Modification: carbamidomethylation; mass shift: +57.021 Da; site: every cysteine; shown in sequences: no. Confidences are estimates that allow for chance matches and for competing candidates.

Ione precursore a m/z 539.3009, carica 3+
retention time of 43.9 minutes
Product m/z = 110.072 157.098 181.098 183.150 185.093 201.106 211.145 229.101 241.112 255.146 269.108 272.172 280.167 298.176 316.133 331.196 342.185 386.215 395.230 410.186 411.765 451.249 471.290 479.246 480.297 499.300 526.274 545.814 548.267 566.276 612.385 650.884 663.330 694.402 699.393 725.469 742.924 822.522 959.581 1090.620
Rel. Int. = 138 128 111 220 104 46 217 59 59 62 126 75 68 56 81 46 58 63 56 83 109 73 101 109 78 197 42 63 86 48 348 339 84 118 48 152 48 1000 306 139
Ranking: {"MPSPIMHPLILNPR": 0.99}
Modified residues: none | From protein: Transcription factor ETV6 (ETV6, P41212) | Location: 269-282 | Precursor neutral mass: 1614.881 Da
Assignments:
| m/z | ion |
|---|---|
| 110.072 | imm. H |
| 157.098 | PS-CO internal |
| 183.150 | PI-CO internal |
| 185.093 | PS internal |
| 201.106 | a2 |
| 211.145 | PI internal |
| 229.101 | b2 |
| 241.112 | MH-CO internal |
| 255.146 | y2-NH3 |
| 269.108 | MH internal |
| 272.172 | y2 |
| 280.167 | SPI-H2O internal |
| 298.176 | SPI internal |
| 316.133 | b3 |
| 342.185 | PIM internal |
| 386.215 | y3 |
| 395.230 | PSPI internal |
| 411.765 | y7^2+ |
| 479.246 | PIMH internal |
| 480.297 | y8^2+ |
| 499.300 | y4 |
| 526.274 | b5 |
| 545.814 | y9^2+ |
| 612.385 | y5 |
| 650.884 | y11^2+ |
| 663.330 | PSPIMH internal |
| 694.402 | y12^2+ |
| 725.469 | y6 |
| 742.924 | y13^2+ |
| 822.522 | y7 |
| 959.581 | y8 |
| 1090.620 | y9 |

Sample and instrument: The sample was prepared from Homo sapiens. The spectra were recorded with HCD fragmentation.